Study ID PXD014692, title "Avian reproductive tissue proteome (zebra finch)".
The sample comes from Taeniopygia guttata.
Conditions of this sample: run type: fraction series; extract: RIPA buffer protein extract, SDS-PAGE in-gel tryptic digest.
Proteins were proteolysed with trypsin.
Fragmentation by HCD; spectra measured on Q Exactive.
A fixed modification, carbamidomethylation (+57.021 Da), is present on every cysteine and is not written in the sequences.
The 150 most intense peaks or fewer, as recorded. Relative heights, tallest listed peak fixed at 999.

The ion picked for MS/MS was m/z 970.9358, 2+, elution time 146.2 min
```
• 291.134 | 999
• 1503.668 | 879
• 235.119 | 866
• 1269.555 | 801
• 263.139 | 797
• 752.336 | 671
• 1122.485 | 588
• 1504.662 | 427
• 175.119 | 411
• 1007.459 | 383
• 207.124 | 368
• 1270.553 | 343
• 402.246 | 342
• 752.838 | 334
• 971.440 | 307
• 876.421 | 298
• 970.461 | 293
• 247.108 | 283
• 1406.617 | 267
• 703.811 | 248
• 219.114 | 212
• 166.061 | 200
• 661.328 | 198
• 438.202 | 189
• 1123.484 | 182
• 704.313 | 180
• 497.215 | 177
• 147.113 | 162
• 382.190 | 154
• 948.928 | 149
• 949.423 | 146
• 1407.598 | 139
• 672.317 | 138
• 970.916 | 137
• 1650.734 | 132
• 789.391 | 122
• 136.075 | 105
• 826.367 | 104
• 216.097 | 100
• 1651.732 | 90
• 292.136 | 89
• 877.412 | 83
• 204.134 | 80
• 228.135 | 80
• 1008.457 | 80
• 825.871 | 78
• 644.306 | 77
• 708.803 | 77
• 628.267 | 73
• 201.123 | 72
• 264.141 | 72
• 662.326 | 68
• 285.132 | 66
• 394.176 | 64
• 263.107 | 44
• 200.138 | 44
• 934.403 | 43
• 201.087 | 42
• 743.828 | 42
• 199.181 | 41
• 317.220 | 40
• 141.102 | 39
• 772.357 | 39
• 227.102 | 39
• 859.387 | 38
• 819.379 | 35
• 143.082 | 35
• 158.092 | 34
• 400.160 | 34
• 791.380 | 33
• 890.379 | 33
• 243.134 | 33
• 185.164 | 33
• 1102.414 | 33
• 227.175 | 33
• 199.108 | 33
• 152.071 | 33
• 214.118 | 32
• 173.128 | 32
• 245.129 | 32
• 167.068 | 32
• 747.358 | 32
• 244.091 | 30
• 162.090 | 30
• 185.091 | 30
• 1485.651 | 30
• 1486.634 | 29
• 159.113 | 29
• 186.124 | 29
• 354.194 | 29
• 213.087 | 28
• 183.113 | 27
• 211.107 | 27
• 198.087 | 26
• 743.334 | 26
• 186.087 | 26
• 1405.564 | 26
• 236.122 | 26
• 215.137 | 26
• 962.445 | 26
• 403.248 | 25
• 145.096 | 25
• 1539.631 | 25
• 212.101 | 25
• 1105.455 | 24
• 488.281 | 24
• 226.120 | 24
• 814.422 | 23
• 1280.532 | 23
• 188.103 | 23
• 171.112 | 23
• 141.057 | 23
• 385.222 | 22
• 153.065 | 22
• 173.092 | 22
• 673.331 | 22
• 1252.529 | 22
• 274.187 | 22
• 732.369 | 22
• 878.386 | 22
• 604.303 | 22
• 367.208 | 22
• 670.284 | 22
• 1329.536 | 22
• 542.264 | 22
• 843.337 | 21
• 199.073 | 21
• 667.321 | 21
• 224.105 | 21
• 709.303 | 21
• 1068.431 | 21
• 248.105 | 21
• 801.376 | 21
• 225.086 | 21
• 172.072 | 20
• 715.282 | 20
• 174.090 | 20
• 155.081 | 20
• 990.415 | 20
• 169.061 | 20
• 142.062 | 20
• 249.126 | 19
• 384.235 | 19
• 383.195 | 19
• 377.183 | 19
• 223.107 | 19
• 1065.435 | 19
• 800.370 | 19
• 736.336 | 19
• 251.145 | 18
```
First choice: [Delta:H(2)C(2)]-TYFPHFDMSQGSDQVR (moderate, 80%)
Peak annotations: 291.134 = b2, 1503.668 = y13, 235.119 = int(PH), 1269.555 = y11, 263.139 = a2, 752.336 = y13²⁺, 1122.485 = y10, 1504.662 = y13 iso1, 175.119 = y1, 1007.459 = y9, 207.124 = int(PH-CO), 1270.553 = y11 iso1, 402.246 = y3, 752.838 = y13²⁺ iso1, 876.421 = y8, 1406.617 = y12, 703.811 = y12²⁺, 661.328 = y6, 438.202 = b3, 1123.484 = y10 iso1, 704.313 = y12²⁺ iso1, 497.215 = int(PHFD), 382.190 = int(FPH), 672.317 = b5, 1650.734 = y14, 789.391 = y7, 136.075 = Imm-Y, 826.367 = y14²⁺ iso1, 216.097 = int(SQ), 1651.732 = y14 iso1, 292.136 = b2 iso1, 228.135 = int(QV), 1008.457 = y9 iso1, 825.871 = y14²⁺, 644.306 = y6-NH3, 264.141 = a2 iso1, 662.326 = y6 iso1, 200.138 = int(QV-CO), 934.403 = b7, 743.828 = y13-NH3²⁺, 772.357 = y7-NH3, 859.387 = y8-NH3, 819.379 = b6, 158.092 = y1-NH3, 400.160 = int(HFD), 245.129 = int(FP), 244.091 = int(DQ), 1485.651 = y13-H2O, 1486.634 = y13-NH3, 198.087 = int(SQ-H2O), 743.334 = y13-H2O²⁺, 186.087 = int(QG), 236.122 = int(PH) iso1, 403.248 = y3 iso1, 1539.631 = b13, 1105.455 = y10-NH3, 1280.532 = b10, 188.103 = int(SQ-CO), 385.222 = y3-NH3, 1252.529 = y11-NH3, 274.187 = y2, 604.303 = y5, 801.376 = b6-H2O, 384.235 = y3-H2O, 383.195 = int(FPH) iso1